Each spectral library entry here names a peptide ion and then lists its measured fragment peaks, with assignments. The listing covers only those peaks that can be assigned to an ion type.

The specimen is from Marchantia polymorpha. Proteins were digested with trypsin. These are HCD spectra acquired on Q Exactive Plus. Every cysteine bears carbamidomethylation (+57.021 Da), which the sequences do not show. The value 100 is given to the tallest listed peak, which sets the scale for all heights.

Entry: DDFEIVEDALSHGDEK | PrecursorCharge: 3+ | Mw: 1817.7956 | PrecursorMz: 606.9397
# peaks
mz[102.055]=6 imm(E)
mz[120.081]=100 imm(F)
mz[129.102]=8 y1-18
mz[130.086]=4 y1-17
mz[147.112]=10 y1
mz[183.112]=3 int LS-18
mz[185.164]=20 int IV-28
mz[201.123]=38 int LS
mz[203.066]=18 a2
mz[213.159]=11 int IV
mz[215.138]=13 int EI-28
mz[229.118]=17 int VE
mz[231.061]=22 b2
mz[235.107]=4 int DF-28
mz[243.134]=7 int EI
mz[249.123]=14 int FE-28
mz[258.143]=13 y2-18
mz[263.101]=2 int DF
mz[276.155]=17 y2
mz[277.118]=30 int FE
mz[316.112]=3 int EDA
mz[324.190]=3 int EIV-18
mz[342.201]=3 int EIV
mz[344.144]=6 int VED
mz[350.134]=4 a3
mz[360.116]=3 b3-18
mz[378.128]=13 b3
mz[387.187]=3 int DALS
mz[390.202]=7 int FEI
mz[392.147]=2 int DFE
mz[397.147]=3 int SHGD
mz[415.181]=3 int VEDA
mz[428.710]=4 y8^2
mz[448.202]=8 y4
mz[479.177]=2 a4
mz[486.226]=5 y9^2
mz[489.160]=3 b4-18
mz[507.169]=10 b4
mz[541.740]=8 y10-18^2
mz[550.744]=12 y10^2
mz[585.262]=10 y5
mz[600.279]=25 y11^2
mz[620.255]=3 b5
mz[654.281]=2 y6-18
mz[656.821]=20 y12^2
mz[672.292]=21 y6
mz[712.336]=7 y13-18^2
mz[721.341]=10 y13^2
mz[785.374]=10 y7
mz[794.879]=5 y14^2
mz[856.412]=10 y8
mz[971.440]=20 y9
mz[1082.470]=5 y10-18
mz[1100.481]=27 y10
mz[1199.551]=12 y11
$$$$
Certainty: 99%

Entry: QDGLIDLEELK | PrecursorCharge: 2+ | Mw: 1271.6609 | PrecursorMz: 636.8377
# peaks
mz[101.071]=18 a1
mz[102.055]=7 imm(E)
mz[129.102]=16 y1-18
mz[130.086]=12 y1-17
mz[143.118]=7 int GL-28
mz[147.113]=28 y1
mz[171.112]=2 int GL
mz[199.179]=2 int LI-28
mz[201.123]=6 int ID-28
mz[215.139]=2 int LE-28
mz[216.097]=9 a2
mz[226.082]=15 b2-18
mz[227.066]=21 b2-17
mz[227.176]=2 int LI
mz[229.118]=10 int ID
mz[242.186]=4 y2-18
mz[243.133]=8 int LE
mz[244.092]=22 b2
mz[259.092]=9 int EE
mz[260.196]=36 y2
mz[283.103]=7 b3-18
mz[284.086]=8 b3-17
mz[286.139]=5 int DGL
mz[301.113]=24 b3
mz[342.203]=3 int LID
mz[358.160]=7 int DLE
mz[371.229]=12 y3-18
mz[372.176]=7 int LEE
mz[386.200]=7 a4
mz[389.238]=16 y3
mz[396.187]=12 b4-18
mz[397.171]=34 b4-17
mz[399.224]=5 int DGLI
mz[414.197]=9 b4
mz[471.243]=3 int IDLE
mz[485.259]=3 int LEEL
mz[487.202]=16 int DLEE
mz[500.269]=5 y4-18
mz[509.270]=6 b5-18
mz[510.252]=6 b5-17
mz[518.280]=17 y4
mz[527.276]=3 b5
mz[624.294]=11 b6-18
mz[625.287]=6 b6-17
mz[627.831]=90 parent-18^2
mz[631.364]=38 y5
mz[728.378]=4 y6-18
mz[737.377]=5 b7-18
mz[746.392]=100 y6
mz[841.458]=2 y7-18
mz[859.475]=76 y7
mz[866.420]=11 b8-18
mz[972.551]=5 y8
mz[995.464]=24 b9-18
mz[1029.580]=32 y9
mz[1108.547]=5 b10-18
mz[1144.607]=14 y10
$$$$
Certainty: 99%

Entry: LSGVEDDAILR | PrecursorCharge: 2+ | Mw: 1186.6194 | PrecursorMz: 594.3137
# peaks
mz[102.055]=6 imm(E)
mz[173.128]=47 a2
mz[175.119]=27 y1
mz[183.112]=11 b2-18
mz[201.123]=41 b2
mz[226.118]=5 int SGV-18
mz[240.134]=29 b3-18
mz[244.129]=8 int SGV
mz[258.144]=19 b3
mz[288.202]=13 y2
mz[302.097]=4 int DDA
mz[329.218]=25 a4
mz[357.211]=5 b4
mz[401.286]=5 y3
mz[465.752]=4 y8^2
mz[472.324]=20 y4
mz[585.309]=12 parent-18^2
mz[587.350]=23 y5
mz[702.376]=44 y6
mz[813.411]=8 y7-18
mz[831.419]=100 y7
mz[930.482]=12 y8
mz[987.510]=75 y9
mz[1056.526]=6 y10-18
mz[1074.542]=45 y10
$$$$
Certainty: 90%

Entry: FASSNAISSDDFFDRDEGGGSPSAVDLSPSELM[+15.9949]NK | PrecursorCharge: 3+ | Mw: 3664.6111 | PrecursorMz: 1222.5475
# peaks
mz[120.081]=62 imm(F)
mz[129.102]=10 y1-18
mz[191.117]=40 a2
mz[202.082]=8 int SN
mz[219.112]=52 b2
mz[238.118]=8 int PSA-18
mz[256.128]=12 int PSA
mz[261.155]=14 y2
mz[271.104]=8 int SSN-18
mz[273.118]=19 int SNA
mz[288.132]=9 b3-18
mz[289.112]=12 int SSN
mz[306.143]=24 b3
mz[355.197]=7 int PSAV
mz[360.150]=36 int ASSN
mz[375.167]=15 b4-18
mz[408.190]=22 y3
mz[470.223]=15 int PSAVD
mz[489.208]=11 b5-18
mz[490.192]=21 b5-17
mz[507.220]=14 b5
mz[521.276]=21 y4
mz[550.260]=7 a6
mz[560.245]=16 b6-18
mz[561.228]=34 b6-17
mz[578.255]=40 b6
mz[650.316]=7 y5
mz[663.340]=9 a7
mz[673.330]=11 b7-18
mz[674.314]=15 b7-17
mz[691.339]=19 b7
mz[752.371]=35 y14^2
mz[770.400]=23 y7-64
mz[817.376]=8 y7-17
mz[834.400]=100 y7
mz[921.432]=65 y8
mz[970.514]=10 y9-64
mz[1034.515]=38 y9
mz[1081.503]=13 y21^2
mz[1081.996]=19 y21^2 13C
mz[1149.543]=59 y10
mz[1165.467]=7 b23-17^2
mz[1201.003]=7 b24-17^2
mz[1248.609]=24 y11
mz[1319.644]=13 y12
mz[1343.580]=9 y25^2
mz[1344.091]=19 y25^2 13C
mz[1444.622]=19 y27^2
mz[1456.133]=28 b29-18^2
mz[1479.133]=9 y28-18^2
mz[1503.733]=25 y14
mz[1580.195]=10 y30^2
$$$$
Certainty: 99%